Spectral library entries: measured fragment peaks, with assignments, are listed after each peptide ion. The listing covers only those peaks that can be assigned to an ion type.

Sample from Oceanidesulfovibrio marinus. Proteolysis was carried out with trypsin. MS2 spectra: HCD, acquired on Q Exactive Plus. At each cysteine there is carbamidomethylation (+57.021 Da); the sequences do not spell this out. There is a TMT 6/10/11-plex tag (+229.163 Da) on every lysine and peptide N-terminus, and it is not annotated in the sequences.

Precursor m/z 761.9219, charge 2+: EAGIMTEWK
102.055,52 [Imm-E]
159.091,52 [Imm-W]
230.170,999 [cleaved tag]
331.217,139 [a1]
359.212,508 [b1]
376.275,611 [y1]
402.254,84 [a2]
430.249,252 [b2]
487.271,229 [b3]
562.355,429 [y2]
572.360,118 [a4]
600.355,356 [b4]
691.396,131 [y3]
731.396,195 [b5]
752.916,196 [prec-H2O^2+]
792.444,240 [y4]
832.444,104 [b6]
923.486,258 [y5]
943.476,35 [b7-H2O]
961.485,274 [b7]
1036.569,51 [y6]
1093.592,162 [y7]
1147.565,91 [b8]
1164.624,237 [y8]
Probability correct: 99%

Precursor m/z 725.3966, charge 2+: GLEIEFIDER
102.055,16 [Imm-E]
112.087,14 [Imm-R-NH3]
120.081,85 [Imm-F]
158.092,46 [y1-NH3]
175.119,243 [y1]
230.170,195 [cleaved tag]
245.076,17 [internal-DE]
286.152,19 [y2-H2O]
287.134,51 [y2-NH3]
287.191,35 [b1]
304.161,999 [y2]
372.280,20 [a2]
400.275,45 [b2]
401.181,13 [y3-H2O]
402.161,18 [y3-NH3]
419.192,332 [y3]
501.320,12 [a3]
529.318,130 [b3]
614.406,13 [a4]
642.401,74 [b4]
679.340,39 [y5]
716.385,23 [prec-H2O^2+]
771.444,129 [b5]
808.384,20 [y6]
918.511,89 [b6]
921.467,25 [y7]
1031.596,38 [b7]
1050.509,19 [y8]
1146.624,298 [b8]
1163.585,12 [y9]
1275.659,24 [b9]
Probability correct: 99%

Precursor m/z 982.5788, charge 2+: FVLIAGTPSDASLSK
120.081,22 [Imm-F]
230.170,523 [cleaved tag]
349.243,107 [a1]
376.275,329 [y1]
377.238,520 [b1]
448.312,104 [a2]
463.308,287 [y2]
476.306,706 [b2]
561.395,59 [a3]
576.391,99 [y3]
589.391,999 [b3]
663.424,129 [y4]
674.481,68 [a4]
702.475,845 [b4]
734.461,487 [y5]
745.519,22 [a5]
773.512,577 [b5]
830.534,244 [b6]
849.489,47 [y6]
903.588,88 [a7]
913.572,35 [b7-H2O]
931.581,452 [b7]
936.520,28 [y7]
973.573,298 [prec-H2O^2+]
1015.559,21 [y8-H2O]
1033.573,755 [y8]
1134.619,123 [y9]
1173.629,28 [y10-H2O]
1191.642,525 [y10]
1230.693,138 [b10]
1244.660,40 [y11-H2O]
1262.679,591 [y11]
1301.733,17 [b11]
1375.762,227 [y12]
1388.766,27 [b12]
1488.846,186 [y13]
1501.845,26 [b13]
1587.917,104 [y14]
Probability correct: 99%

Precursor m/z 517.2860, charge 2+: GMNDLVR
112.087,39 [Imm-R-NH3]
158.092,91 [y1-NH3]
175.119,648 [y1]
230.170,999 [cleaved tag]
257.161,84 [y2-NH3]
287.191,105 [b1]
387.270,473 [y3]
508.775,42 [prec-NH3^2+]
532.274,47 [b3]
647.301,696 [b4]
760.384,229 [b5]
859.450,92 [b6]
Probability correct: 95%

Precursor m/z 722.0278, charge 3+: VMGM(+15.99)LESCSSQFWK
101.071,63 [Imm-Q]
102.055,107 [Imm-E]
120.081,136 [Imm-F]
133.043,117 [Imm-C(cam)]
147.076,21 [internal-SS-CO]
157.060,73 [internal-SS-H2O]
159.091,108 [Imm-W]
175.071,36 [internal-SS]
198.087,24 [internal-SQ-H2O]
199.071,31 [internal-ES-H2O]
216.097,104 [internal-SQ]
217.081,17 [internal-ES]
220.074,32 [internal-SC-CO]
230.059,29 [internal-SC-H2O]
230.170,137 [cleaved tag]
243.133,100 [internal-LE]
248.069,128 [internal-SC]
273.167,36 [y2-NH3^2+]
281.681,24 [y2^2+]
285.118,43 [internal-SSQ-H2O]
303.129,35 [internal-SSQ]
312.154,26 [internal-LES-H2O]
317.090,30 [internal-SCS-H2O]
329.238,72 [b1]
330.165,49 [internal-LES]
335.101,41 [internal-SCS]
355.214,31 [y3^2+]
363.166,18 [internal-SQF]
376.275,736 [y1]
460.279,49 [b2]
517.300,79 [b3]
562.354,999 [y2]
600.337,46 [b4-CH4SO]
664.335,452 [b4]
709.422,553 [y3]
713.422,37 [b5-CH4SO]
749.425,21 [a5]
777.419,232 [b5]
820.455,71 [y4-NH3]
837.481,112 [y4]
842.463,94 [b6-CH4SO]
906.461,285 [b6]
924.513,102 [y5]
929.495,37 [b7-CH4SO]
975.482,50 [b7-H2O]
993.493,145 [b7]
1011.544,83 [y6]
1089.525,24 [b8-CH4SO]
1153.523,63 [b8]
1171.579,18 [y7]
1240.552,27 [b9]
1258.605,30 [y8]
1309.573,17 [b10-H2O]
Probability correct: 99%

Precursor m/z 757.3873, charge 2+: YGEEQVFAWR
112.087,68 [Imm-R-NH3]
120.081,269 [Imm-F]
136.076,79 [Imm-Y]
157.108,34 [y1-H2O]
158.092,99 [y1-NH3]
159.091,290 [Imm-W]
175.119,673 [y1]
230.170,999 [cleaved tag]
344.171,230 [y2-NH3]
361.196,55 [y2]
365.237,125 [a1]
393.233,230 [b1]
415.208,76 [y3-NH3]
432.233,69 [y3]
450.254,47 [b2]
468.236,81 [y7^2+]
562.274,33 [y4-NH3]
579.297,227 [b3]
678.369,39 [y5]
708.339,130 [b4]
748.380,83 [prec-H2O^2+]
748.879,140 [prec-H2O^2+ isotope]
806.431,108 [y6]
836.398,227 [b5]
907.468,34 [a6]
935.468,343 [b6]
1054.534,61 [a7]
1082.536,155 [b7]
1121.536,182 [y9]
1153.571,200 [b8]
Probability correct: 99%